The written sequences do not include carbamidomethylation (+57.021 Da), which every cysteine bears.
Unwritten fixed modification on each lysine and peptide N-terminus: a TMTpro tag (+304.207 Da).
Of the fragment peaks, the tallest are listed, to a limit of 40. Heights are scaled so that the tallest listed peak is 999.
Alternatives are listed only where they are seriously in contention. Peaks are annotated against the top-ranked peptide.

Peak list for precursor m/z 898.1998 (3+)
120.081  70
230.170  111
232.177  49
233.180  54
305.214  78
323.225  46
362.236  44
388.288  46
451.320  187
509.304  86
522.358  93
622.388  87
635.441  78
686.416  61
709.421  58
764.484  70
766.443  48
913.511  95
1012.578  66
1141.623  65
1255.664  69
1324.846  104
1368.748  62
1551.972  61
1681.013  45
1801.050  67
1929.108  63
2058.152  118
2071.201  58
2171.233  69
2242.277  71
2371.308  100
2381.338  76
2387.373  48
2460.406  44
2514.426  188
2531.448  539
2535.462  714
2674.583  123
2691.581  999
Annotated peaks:
120.081  imm(F)
305.214  intact tag
362.236  b1
451.320  y1
509.304  b2
522.358  y2
622.388  b3
635.441  y3
709.421  b4
764.484  y4
766.443  b5
913.511  b6
1012.578  b7
1141.623  b8
1255.664  b9
1324.846  y6
1368.748  b10
1551.972  y8
1681.013  y9
1801.050  b11
1929.108  b12
2058.152  b13
2071.201  y13
2171.233  b14
2242.277  b15
Plausible peptides: {"GFISGFVENIKQELAK": "99%"}
Theoretical neutral mass: 2691.5781 Da | Precursor mass error: -0.2 ppm | Matched intensity: 37% | Backbone bonds with an ion: 15 of 15 | Protein: Mitochondrial import inner membrane translocase subunit TIM44 (TIMM44, A0A9F5MYG1) | Species: Python bivittatus | Measured neutral mass: 2691.578 Da | Order not shown by the fragments: none

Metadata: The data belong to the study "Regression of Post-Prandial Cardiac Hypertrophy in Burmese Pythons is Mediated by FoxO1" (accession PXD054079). Taxonomy: Python bivittatus. The sample: material: heart ventricle tissue; mixed: pooled feeding timepoints (TMT multiplex). The sample was digested using trypsin. These spectra were measured on Q Exactive HF-X. Fragment m/z values are singly charged equivalents where a charge could be assigned, and as recorded otherwise.